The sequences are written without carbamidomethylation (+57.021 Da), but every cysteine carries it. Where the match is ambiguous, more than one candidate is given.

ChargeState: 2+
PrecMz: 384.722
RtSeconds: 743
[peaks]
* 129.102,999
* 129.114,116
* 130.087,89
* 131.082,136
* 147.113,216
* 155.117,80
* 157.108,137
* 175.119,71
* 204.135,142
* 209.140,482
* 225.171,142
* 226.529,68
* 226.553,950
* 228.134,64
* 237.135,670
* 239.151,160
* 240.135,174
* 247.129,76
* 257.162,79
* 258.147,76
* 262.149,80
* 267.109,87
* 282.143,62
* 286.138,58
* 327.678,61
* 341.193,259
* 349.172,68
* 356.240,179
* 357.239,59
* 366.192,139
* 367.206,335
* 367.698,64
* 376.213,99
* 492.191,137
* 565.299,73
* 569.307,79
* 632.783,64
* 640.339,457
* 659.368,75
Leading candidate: KAVEHGK
How sure: almost certain, 98%
PTMs: none
Elemental formula: C33H57N11O10
Calculated mass: 767.4290 Da
Cleavages seen: 5 of 6
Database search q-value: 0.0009
Protein: Methylthioribose-1-phosphate isomerase (mtnA, H9U9M0)
Organism: Fervidobacterium pennivorans
Neutral mass: 767.429 Da
Identified fragments: 129.102 is y1-H2O, 640.339 is y6, 341.193 is y3, 147.113 is y1, 204.135 is y2, 376.213 is parent-NH3^2, 130.087 is y1-NH3, 569.307 is y5, 565.299 is b5

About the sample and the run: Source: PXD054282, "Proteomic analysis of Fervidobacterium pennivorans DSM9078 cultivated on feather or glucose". The sample was taken from Fervidobacterium pennivorans DSM 9078. The sample: strain: DSM 9078; genome: CP003260. The digesting enzyme was trypsin. Spectra were acquired on Orbitrap Exploris 480.